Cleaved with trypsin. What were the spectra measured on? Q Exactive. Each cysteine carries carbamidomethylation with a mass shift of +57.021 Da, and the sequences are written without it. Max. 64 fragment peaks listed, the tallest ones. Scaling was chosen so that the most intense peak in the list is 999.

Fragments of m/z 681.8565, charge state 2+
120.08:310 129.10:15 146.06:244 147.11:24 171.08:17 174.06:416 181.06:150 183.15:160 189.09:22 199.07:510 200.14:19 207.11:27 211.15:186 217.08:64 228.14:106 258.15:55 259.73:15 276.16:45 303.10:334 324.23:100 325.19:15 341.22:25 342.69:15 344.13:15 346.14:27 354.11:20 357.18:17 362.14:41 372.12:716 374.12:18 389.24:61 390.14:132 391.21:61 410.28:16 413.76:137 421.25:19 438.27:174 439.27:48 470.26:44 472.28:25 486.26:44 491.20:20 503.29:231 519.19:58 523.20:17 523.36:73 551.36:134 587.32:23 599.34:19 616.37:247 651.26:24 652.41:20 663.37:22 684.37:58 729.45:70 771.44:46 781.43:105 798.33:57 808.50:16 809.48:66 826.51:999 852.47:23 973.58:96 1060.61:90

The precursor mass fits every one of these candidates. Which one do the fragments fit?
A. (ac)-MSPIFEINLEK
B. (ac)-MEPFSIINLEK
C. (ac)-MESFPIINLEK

Pick C, (ac)-MESFPIINLEK. Looking at matched b and y ions, we get 6 for A, 9 for B and 13 for C.

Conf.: 99%
Identified fragments:
120.08	imm. F
129.10	y1-18
146.06	a1
147.11	y1
174.06	b1
183.15	internal-PI-28
189.09	internal-ES-28
199.07	internal-ES-18
200.14	internal-IN-28
211.15	internal-PI
217.08	internal-ES
228.14	internal-IN
258.15	y2-18
276.16	y2
303.10	b2
324.23	internal-PII
341.22	internal-IIN
357.18	internal-NLE
362.14	a3
372.12	b3-18
389.24	y3
390.14	b3
413.76	y7^2
438.27	internal-PIIN
486.26	y4-17
503.29	y4
519.19	b4-18
551.36	internal-PIINL
599.34	y5-17
616.37	y5
729.45	y6
808.50	y7-18
809.48	y7-17
826.51	y7
973.58	y8
1060.61	y9